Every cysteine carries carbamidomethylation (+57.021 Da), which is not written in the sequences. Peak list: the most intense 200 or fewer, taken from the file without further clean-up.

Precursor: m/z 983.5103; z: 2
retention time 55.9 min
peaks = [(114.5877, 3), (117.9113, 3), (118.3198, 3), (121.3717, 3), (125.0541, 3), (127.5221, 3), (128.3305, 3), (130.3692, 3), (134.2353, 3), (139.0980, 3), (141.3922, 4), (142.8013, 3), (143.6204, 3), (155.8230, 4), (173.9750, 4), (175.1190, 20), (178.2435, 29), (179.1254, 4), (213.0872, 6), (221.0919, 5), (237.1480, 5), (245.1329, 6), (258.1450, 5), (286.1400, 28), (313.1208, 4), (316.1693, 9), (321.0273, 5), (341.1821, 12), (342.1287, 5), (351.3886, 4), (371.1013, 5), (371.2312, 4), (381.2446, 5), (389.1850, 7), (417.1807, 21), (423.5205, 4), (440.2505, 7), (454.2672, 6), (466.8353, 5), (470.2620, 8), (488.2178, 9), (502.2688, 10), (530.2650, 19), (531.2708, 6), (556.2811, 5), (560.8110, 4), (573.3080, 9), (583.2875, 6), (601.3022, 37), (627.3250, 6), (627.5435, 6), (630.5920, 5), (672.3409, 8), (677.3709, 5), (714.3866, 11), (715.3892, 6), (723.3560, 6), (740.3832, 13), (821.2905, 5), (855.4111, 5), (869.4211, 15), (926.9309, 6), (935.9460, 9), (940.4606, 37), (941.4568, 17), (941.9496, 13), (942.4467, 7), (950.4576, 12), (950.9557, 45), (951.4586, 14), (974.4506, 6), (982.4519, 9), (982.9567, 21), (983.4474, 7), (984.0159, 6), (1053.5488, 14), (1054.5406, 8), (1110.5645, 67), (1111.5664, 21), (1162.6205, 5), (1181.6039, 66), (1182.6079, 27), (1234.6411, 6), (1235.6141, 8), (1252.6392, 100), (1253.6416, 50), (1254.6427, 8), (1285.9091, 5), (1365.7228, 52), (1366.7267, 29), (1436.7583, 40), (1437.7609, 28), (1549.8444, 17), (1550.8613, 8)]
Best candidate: N(deam)GIMLAIAAGIAESHNLNR
Reliability: 98%
Modifications: deamidation on N1
Formula: C83H140N26O27S
Matched intensity: 67%
Bonds covered: 12 of 18
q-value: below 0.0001
Protein match: 7-cyano-7-deazaguanine synthase (queC, A0A3R8HMV7)
Protein's organism: Prevotella intermedia
Peak labels:
175.1190: y1+
245.1329: int(IM)
258.1450: a3+
286.1400: b3+
316.1693: int(MLA)
389.1850: a4+
417.1807: b4+
502.2688: a5+
530.2650: b5+
531.2708: b5+ isotope
573.3080: a6+
583.2875: b6-H2O+
601.3022: b6+
714.3866: b7+
715.3892: b7+ isotope
723.3560: y6-NH3+
740.3832: y6+
869.4211: y7+
940.4606: y8+
941.4568: y8+ isotope
1053.5488: y9+
1110.5645: y10+
1111.5664: y10+ isotope
1181.6039: y11+
1182.6079: y11+ isotope
1234.6411: y12-H2O+
1235.6141: y12-NH3+
1252.6392: y12+
1253.6416: y12+ isotope
1254.6427: y12+ 2nd isotope
1365.7228: y13+
1366.7267: y13+ isotope
1436.7583: y14+
1437.7609: y14+ isotope
1549.8444: y15+

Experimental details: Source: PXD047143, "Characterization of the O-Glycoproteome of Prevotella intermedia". This sample is of Prevotella intermedia ATCC 25611 = DSM 20706 origin. The sample: strain: ATCC 25611. Protease: trypsin. The spectra come from Orbitrap Fusion Lumos, and fragmentation was by HCD.